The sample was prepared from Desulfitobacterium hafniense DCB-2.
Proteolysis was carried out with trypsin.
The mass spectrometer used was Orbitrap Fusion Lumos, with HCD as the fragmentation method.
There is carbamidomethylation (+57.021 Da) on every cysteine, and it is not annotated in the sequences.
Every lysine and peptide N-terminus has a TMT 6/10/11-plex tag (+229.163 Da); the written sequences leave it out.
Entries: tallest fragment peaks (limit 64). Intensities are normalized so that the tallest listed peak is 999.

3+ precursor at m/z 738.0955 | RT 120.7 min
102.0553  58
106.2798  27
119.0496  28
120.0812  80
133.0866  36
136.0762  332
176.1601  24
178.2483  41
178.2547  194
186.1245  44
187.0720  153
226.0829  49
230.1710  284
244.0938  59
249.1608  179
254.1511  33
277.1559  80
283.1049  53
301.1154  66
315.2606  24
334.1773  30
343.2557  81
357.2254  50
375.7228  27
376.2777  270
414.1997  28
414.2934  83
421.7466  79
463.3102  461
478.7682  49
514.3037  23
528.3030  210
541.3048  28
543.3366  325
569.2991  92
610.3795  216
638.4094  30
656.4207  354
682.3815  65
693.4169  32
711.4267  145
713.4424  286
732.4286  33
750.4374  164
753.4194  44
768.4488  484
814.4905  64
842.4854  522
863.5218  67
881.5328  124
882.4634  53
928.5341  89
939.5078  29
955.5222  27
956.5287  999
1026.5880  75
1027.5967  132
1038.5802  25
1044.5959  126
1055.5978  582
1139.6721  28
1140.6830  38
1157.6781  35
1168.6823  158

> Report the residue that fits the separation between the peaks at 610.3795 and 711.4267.
The distance between the peaks is 101.0472, which fits the residue mass of threonine (T), 101.0477.

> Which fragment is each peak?
imm E 102.0553, imm F 120.0812, imm Y 136.0762, GE internal 187.0720, EN-H2O internal 226.0829, whole tag 230.1710, EN internal 244.0938, IY-CO internal 249.1608, IY internal 277.1559, GEN-H2O internal 283.1049, GEN internal 301.1154, a1 315.2606, YLG internal 334.1773, b1 343.2557, y5-H2O++ 375.7228, y1 376.2777, LGEN internal 414.1997, b2 414.2934, y2 463.3102, b3 543.3366, y3 610.3795, b4-H2O 638.4094, b4 656.4207, y4-H2O 693.4169, y4 711.4267, b5 713.4424, y5-H2O 750.4374, y5 768.4488, a6 814.4905, b6 842.4854, y6-H2O 863.5218, y6 881.5328, a7 928.5341, b7-NH3 939.5078, b7 956.5287, y7-H2O 1026.5880, a8 1027.5967, b8-NH3 1038.5802, y7 1044.5959, b8 1055.5978, y8-H2O 1139.6721, a9 1140.6830, y8 1157.6781, b9 1168.6823

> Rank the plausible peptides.
* LAELGENVIYLGTFSK (secure)

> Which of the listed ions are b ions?
b1, b2, b3, b4, b5, b6, b7, b8 and b9.

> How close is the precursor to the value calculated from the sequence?
The m/z calculates to 738.0925, so the error is +4.1 ppm.

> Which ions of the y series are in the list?
y1, y2, y3, y4, y5, y6, y7 and y8.

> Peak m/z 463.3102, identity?
The peak at m/z 463.3102 is assigned to y2, which represents the last 2 residues (SK), charge 1+.